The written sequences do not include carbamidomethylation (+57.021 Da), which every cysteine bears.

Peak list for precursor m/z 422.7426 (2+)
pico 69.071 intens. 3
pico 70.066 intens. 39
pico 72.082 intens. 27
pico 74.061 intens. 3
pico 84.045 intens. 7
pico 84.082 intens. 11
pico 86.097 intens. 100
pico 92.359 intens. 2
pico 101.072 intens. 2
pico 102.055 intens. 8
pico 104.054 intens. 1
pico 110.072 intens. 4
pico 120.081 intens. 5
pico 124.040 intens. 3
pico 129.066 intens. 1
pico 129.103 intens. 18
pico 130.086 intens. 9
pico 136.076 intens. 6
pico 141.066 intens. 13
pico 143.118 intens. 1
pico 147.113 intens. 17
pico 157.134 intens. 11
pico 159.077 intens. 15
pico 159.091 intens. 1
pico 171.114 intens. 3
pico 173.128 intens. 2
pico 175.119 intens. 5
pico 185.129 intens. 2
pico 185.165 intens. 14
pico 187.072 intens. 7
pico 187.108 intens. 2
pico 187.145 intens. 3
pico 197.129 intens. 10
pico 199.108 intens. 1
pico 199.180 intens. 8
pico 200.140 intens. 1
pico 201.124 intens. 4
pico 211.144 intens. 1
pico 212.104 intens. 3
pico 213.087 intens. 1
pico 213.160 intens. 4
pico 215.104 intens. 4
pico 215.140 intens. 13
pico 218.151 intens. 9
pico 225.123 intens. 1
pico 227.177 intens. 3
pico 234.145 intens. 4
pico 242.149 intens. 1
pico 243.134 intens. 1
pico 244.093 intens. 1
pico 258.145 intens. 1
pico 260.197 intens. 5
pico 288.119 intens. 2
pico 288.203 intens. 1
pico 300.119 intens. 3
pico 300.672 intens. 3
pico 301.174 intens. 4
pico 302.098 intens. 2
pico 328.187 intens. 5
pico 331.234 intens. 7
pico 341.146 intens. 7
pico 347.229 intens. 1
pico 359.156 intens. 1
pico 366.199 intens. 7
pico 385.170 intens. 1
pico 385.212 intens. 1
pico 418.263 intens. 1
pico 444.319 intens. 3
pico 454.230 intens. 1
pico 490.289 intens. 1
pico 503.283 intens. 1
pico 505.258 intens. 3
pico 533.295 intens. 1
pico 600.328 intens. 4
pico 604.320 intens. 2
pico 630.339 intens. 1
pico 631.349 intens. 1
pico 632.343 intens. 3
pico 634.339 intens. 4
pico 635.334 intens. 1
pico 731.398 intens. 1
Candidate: LPTDALSK
Chance of being right: 98%
Formula: C37H65N9O13
Precursor error: +0.5 ppm
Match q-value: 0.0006
Residues whose order the peaks leave open: none
Ion assignments:
70.066  imm P
74.061  imm T
84.082  imm K-NH3
86.097  imm L/I
129.103  y_1-H2O
130.086  y_1-NH3
147.113  y_1
201.124  y_4-NH3^2+
211.144  b_2
234.145  y_2
258.145  y_5-H2O^2+
288.119  TDA internal
347.229  y_3
366.199  y_7^2+
385.170  PTDA internal
418.263  y_4
533.295  y_5
634.339  y_6
731.398  y_7

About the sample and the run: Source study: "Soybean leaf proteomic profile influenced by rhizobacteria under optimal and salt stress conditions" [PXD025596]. The biological source of the sample is Glycine max. Sample details: material: leaf; setting: growth chamber, vermiculite; time: 28 days after planting. Proteins were digested with trypsin. The measurements were made on Q Exactive HF.